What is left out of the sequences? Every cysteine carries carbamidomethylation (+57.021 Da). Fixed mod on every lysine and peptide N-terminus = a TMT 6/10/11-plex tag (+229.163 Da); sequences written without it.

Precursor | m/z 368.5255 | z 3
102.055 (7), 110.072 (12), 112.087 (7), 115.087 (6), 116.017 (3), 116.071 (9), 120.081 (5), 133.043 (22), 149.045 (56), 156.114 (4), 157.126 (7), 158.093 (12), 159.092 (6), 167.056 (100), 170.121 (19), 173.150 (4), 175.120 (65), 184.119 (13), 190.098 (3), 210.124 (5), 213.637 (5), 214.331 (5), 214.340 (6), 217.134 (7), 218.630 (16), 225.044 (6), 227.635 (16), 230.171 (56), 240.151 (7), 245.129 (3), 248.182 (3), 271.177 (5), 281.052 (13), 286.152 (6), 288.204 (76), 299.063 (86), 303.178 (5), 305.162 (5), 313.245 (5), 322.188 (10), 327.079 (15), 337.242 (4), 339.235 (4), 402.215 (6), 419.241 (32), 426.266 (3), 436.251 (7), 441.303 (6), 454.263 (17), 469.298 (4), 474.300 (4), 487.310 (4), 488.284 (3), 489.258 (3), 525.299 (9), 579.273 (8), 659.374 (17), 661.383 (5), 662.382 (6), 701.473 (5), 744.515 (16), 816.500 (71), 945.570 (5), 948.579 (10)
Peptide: HSACPFR
Reliability: secure, 98%
Elemental formula: C45[13C]4H75N14[15N]O12S | Calculated monoisotopic mass: 1102.5545 Da | Intensity explained: 34% | Bond coverage: 6 of 6 | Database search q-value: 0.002
Annotated peaks: 110.072 -> immonium H | 112.087 -> immonium R-NH3 | 120.081 -> immonium F | 133.043 -> immonium C(cam) | 158.093 -> y1-NH3 | 175.120 -> y1 | 184.119 -> b1++ | 210.124 -> y3++ | 218.630 -> b2-H2O++ | 227.635 -> b2++ | 230.171 -> intact tag | 305.162 -> y2-NH3 | 322.188 -> y2 | 339.235 -> a1 | 402.215 -> y3-NH3 | 419.241 -> y3 | 426.266 -> a2 | 436.251 -> b2-H2O | 454.263 -> b2 | 525.299 -> b3 | 579.273 -> y4

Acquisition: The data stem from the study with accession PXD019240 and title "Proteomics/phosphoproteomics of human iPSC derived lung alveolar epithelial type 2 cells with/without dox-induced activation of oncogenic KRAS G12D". Species: Homo sapiens. Experimental condition: strain: iPSC line with NKX2-1 GFP and SFTPC tdTomato reporters; material: iPSC-derived alveolar epithelial type 2 cells; genotype: doxycycline-inducible KRAS G12D in AAVS1; extract: whole proteome; tmt mix: doxycycline vs vehicle. The enzyme used for digestion was trypsin. Mass spectrometer used: Q Exactive HF-X. Multiply charged fragments may be listed at their singly charged m/z, since the data were charge-deconvoluted.